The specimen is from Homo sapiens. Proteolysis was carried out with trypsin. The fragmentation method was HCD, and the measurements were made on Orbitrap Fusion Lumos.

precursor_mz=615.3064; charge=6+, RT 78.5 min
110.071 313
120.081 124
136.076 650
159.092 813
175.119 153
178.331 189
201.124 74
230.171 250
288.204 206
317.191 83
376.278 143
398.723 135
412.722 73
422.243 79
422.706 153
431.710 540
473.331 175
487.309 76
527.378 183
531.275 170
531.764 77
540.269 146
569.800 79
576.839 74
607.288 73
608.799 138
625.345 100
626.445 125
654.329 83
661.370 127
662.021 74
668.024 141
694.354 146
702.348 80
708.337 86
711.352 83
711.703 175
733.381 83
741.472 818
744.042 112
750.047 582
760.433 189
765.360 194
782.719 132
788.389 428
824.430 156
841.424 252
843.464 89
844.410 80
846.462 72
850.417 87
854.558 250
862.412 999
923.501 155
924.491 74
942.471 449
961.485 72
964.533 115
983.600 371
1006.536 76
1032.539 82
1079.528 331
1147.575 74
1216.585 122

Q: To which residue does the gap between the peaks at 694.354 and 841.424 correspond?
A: The step is 147.070; phenylalanine (F) has residue mass 147.068 and matches it.

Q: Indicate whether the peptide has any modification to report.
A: Yes, modified as follows: a TMT 6/10/11-plex tag on K16.

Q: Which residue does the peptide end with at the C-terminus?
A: Arginine [R].

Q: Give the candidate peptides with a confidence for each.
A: YPIEHGIITNWDDMEK(tmt)IWHHTFYNELR (confident, 99%)

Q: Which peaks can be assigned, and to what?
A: imm. W at 159.092; imm. Y at 136.076; y15 3+ at 750.047; y7 at 942.471; y16 3+ at 788.389; y8 at 1079.528; imm. H at 110.071; y6 at 841.424; cleaved tag at 230.171; y2 at 288.204; y14 3+ at 711.703; b8 at 923.501; y1 at 175.119; y5 at 694.354; y8 2+ at 540.269; y13 3+ at 668.024; y9 2+ at 608.799; imm. F at 120.081; y9 at 1216.585; y17 3+ at 850.417; internal DMEK(tmt) at 733.381; b11-NH3 2+ at 654.329; b12-H2O 2+ at 711.352; b10 2+ at 569.800; b9-H2O at 1006.536; internal EK(tmt) at 487.309

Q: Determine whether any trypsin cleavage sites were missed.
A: The peptide has 1, after K16.